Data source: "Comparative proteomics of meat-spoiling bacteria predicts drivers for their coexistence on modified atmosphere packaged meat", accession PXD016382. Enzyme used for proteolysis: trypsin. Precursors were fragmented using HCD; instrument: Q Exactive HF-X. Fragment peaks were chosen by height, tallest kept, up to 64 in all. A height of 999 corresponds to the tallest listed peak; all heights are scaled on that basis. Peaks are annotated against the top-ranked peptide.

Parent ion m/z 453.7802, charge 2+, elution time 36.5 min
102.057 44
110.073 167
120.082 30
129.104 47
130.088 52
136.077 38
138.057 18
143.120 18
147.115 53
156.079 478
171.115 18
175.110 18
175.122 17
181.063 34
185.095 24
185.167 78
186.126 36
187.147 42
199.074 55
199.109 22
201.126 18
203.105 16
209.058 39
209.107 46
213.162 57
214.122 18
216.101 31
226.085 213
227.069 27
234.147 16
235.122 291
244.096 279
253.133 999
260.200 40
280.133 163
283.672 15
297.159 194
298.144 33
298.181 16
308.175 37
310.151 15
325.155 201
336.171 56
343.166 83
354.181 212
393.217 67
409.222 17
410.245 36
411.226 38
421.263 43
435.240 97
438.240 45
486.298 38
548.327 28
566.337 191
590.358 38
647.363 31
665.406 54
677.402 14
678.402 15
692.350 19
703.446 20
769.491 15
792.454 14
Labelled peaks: 147.115 [y1 +K]; 260.200 [y2 +I]; 486.298 [y4 +PE]; 769.491 [y7 +AVI]; 209.107 [b2 +HA]; 308.175 [b3 +V]; 421.263 [b4 +I]; 647.363 [b6 +PE]; 129.104 [y1-H2O]; 130.088 [y1-NH3]; 102.057 [imm E]; 110.073 [imm H]
Candidate peptides:
1) HAVIPEIK (prob. 90%)
PTMs: none
Precursor mass error: +13.7 ppm
Share of listed intensity explained: 12%
Cleavages seen: 6 of 7
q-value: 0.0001
Neutral mass: 905.546 Da
Residues the ladder does not order: P5-E6